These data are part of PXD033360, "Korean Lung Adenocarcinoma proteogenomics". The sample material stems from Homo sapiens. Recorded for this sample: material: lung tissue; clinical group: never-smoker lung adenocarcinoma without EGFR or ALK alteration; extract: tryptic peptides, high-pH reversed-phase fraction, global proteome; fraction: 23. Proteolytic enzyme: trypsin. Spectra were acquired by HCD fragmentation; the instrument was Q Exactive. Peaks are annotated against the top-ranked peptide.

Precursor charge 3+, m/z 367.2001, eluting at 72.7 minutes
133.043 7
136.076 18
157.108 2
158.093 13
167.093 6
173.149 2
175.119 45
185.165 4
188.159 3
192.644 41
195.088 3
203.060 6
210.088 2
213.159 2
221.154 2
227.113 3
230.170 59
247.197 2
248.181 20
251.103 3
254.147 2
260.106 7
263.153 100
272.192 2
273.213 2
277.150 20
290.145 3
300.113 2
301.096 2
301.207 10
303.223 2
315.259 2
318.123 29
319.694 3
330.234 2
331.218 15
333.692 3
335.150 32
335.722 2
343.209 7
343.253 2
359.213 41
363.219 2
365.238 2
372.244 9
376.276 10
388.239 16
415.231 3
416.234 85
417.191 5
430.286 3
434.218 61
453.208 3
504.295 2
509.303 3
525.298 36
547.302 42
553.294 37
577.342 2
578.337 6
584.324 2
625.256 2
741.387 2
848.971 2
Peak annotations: y1 (175.12) | y2 (335.15) | y3 (434.22) | y4 (547.30) | y6 (741.39) | b1 (359.21) | b2 (416.23) | b3 (553.29) | b3++ (277.15) | b4++ (333.69) | y1-H2O (157.11) | y1-NH3 (158.09) | y2-NH3 (318.12) | y3-NH3 (417.19) | a1 (331.22) | a2 (388.24) | a3 (525.30) | int(GH-CO) (167.09) | int(LV-CO) (185.17) | int(GH) (195.09) | int(LV) (213.16) | int(VC[+57.0215]) (260.11) | imm C(cam) (133.04) | intact tag (230.17)
Top candidate: [+229.1629]-EGHLVC[+57.0215]R
Match confidence: confident
Formula: C43[13C]4H79N14[15N]O13S
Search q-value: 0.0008
Taxon: Homo sapiens
Stretches of unproven order: none